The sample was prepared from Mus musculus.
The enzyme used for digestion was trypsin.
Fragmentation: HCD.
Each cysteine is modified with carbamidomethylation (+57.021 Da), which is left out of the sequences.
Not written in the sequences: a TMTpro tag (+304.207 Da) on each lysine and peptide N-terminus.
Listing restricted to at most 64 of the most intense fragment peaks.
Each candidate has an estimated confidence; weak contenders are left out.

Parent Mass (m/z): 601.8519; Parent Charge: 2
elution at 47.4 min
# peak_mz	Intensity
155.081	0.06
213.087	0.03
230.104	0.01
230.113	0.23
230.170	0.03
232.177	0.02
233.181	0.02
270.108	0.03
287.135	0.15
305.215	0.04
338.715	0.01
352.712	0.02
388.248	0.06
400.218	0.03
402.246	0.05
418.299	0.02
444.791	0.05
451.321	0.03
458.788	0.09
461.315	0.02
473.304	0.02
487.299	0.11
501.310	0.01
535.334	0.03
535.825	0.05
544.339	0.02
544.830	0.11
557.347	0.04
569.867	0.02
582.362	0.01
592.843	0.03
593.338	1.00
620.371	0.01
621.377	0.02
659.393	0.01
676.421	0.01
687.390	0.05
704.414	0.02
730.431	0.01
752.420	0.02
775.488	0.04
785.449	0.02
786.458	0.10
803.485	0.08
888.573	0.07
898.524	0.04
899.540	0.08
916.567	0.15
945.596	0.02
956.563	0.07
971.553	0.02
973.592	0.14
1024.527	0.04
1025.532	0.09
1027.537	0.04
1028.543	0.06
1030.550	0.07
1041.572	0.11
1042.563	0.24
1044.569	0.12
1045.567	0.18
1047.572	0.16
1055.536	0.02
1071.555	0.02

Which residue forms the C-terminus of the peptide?
Asparagine, N.

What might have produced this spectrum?
RGWVLGPN
Estimated confidence: 99%

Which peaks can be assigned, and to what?
155.08 = internal GP; 213.09 = y2-NH3+; 230.11 = y2+; 270.11 = y3-NH3+; 287.14 = y3+; 305.22 = tag ion; 400.22 = y4+; 402.25 = b4++; 458.79 = b5++; 461.32 = b1+; 487.30 = b6++; 501.31 = b2-NH3+; 535.83 = b7++; 592.84 = precursor-H2O++; 593.34 = precursor-NH3++; 676.42 = a3+; 687.39 = b3-NH3+; 704.41 = b3+; 775.49 = a4+; 786.46 = b4-NH3+; 803.49 = b4+; 888.57 = a5+; 899.54 = b5-NH3+; 916.57 = b5+; 945.60 = a6+; 956.56 = b6-NH3+; 973.59 = b6+

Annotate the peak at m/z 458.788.
m/z 458.788 corresponds to b5++, i.e. the first 5 residues (RGWVL), charge 2+.

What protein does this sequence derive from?
26S proteasome non-ATPase regulatory subunit 8 (Psmd8, Q9CX56), residues 309 to 316.

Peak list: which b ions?
b1, b3, b4, b5, b6 and b7.

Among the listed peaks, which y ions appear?
y2, y3 and y4.